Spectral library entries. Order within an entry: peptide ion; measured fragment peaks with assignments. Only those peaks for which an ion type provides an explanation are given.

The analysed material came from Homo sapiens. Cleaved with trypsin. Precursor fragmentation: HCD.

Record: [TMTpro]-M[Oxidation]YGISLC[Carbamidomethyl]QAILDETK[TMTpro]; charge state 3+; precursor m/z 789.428
* 136.076: 291 imm. Y
* 173.129: 95 int IS-CO
* 183.113: 122 int IS-H2O
* 200.103: 129 int QA
* 201.123: 128 int IS
* 229.118: 73 int LD
* 274.122: 66 int LC[Carbamidomethyl]
* 289.097: 392 int C[Carbamidomethyl]Q
* 305.216: 264 whole tag
* 360.134: 202 int C[Carbamidomethyl]QA
* 451.322: 999 y1
* 452.252: 182 b1
* 552.370: 551 y2
* 608.339: 80 b3-CH4SO
* 615.315: 116 b2
* 663.404: 107 y3-H2O
* 672.337: 410 b3
* 681.413: 344 y3
* 721.424: 129 b4-CH4SO
* 757.426: 127 a4
* 778.433: 88 y4-H2O
* 785.421: 645 b4
* 796.440: 609 y4
* 808.455: 151 b5-CH4SO
* 854.444: 302 b5-H2O
* 872.454: 493 b5
* 891.519: 68 y5-H2O
* 909.525: 481 y5
* 921.543: 70 b6-CH4SO
* 967.528: 177 b6-H2O
* 985.538: 402 b6
* 1022.609: 110 y6
* 1145.566: 123 b7
* 1146.569: 135 b7 isotope
How sure: firm, 99%

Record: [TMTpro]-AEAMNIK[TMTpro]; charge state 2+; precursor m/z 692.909
* 305.215: 548 whole tag
* 348.257: 197 a1
* 376.252: 445 b1
* 451.321: 999 y1
* 477.300: 90 a2
* 505.294: 576 b2
* 564.405: 296 y2
* 576.329: 390 b3
* 678.447: 249 y3
* 679.377: 64 a4
* 707.371: 332 b4
* 793.423: 98 a5
* 809.488: 176 y4
* 821.415: 694 b5
* 880.529: 179 y5
* 906.505: 102 a6
* 934.501: 380 b6
* 1009.577: 134 y6
How sure: firm, 99%

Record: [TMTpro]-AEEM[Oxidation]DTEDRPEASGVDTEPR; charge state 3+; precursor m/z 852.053
* 112.087: 52 imm. R-NH3
* 175.119: 122 y1
* 255.145: 223 y2-NH3
* 272.171: 999 y2
* 376.254: 37 b1
* 502.261: 531 y4
* 505.296: 74 b2
* 606.340: 67 a3
* 634.339: 115 b3
* 648.815: 30 y12-NH3++
* 657.325: 195 y12++
* 714.836: 194 y13++
* 716.360: 38 y6
* 773.381: 38 y7
* 779.361: 98 y14++
* 829.883: 256 y15++
* 830.722: 651 precursor-CH4SO+++
* 832.405: 132 b5-CH4SO
* 846.379: 30 precursor-NH3+++
* 931.445: 93 y9
* 1026.953: 40 b16++
* 1042.474: 51 y10-H2O
* 1157.533: 316 y11
* 1177.516: 59 b8-CH4SO
* 1296.619: 42 y12-NH3
How sure: firm, 99%